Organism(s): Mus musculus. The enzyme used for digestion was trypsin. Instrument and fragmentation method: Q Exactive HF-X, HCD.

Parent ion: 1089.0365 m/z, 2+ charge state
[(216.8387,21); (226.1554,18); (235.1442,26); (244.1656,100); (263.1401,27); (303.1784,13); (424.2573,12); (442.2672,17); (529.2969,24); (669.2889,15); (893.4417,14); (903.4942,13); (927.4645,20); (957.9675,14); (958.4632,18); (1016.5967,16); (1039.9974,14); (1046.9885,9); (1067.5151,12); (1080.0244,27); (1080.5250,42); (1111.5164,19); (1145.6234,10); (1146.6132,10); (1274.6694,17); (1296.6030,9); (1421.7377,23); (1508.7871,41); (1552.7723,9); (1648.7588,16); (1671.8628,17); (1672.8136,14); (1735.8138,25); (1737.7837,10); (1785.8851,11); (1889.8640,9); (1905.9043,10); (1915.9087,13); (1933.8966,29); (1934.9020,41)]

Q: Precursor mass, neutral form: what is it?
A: 2176.058 Da, from (m/z − 1.00728) × 2.

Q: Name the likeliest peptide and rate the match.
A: VYENYSFEELRFASPTPK 99%

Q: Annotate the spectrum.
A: 244.17 (y2); 442.27 (y4); 529.30 (y5); 903.49 (y8); 1016.60 (y9); 1145.62 (y10); 1274.67 (y11); 1421.74 (y12); 1508.79 (y13); 1671.86 (y14); 1785.89 (y15); 893.44 (y15 2+); 957.97 (y16 2+); 263.14 (b2); 669.29 (b5); 1648.76 (b13); 1735.81 (b14); 1933.90 (b16); 226.16 (y2-H2O); 424.26 (y4-H2O); 1915.91 (b16-H2O); 958.46 (b16-H2O 2+); 235.14 (a2); 1905.90 (a16); 1080.02 (parent-H2O 2+); 1080.53 (parent-NH3 2+); 1934.90 (b16 M+1)

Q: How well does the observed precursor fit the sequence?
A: Error +4.9 ppm vs. calculated m/z 1089.0311.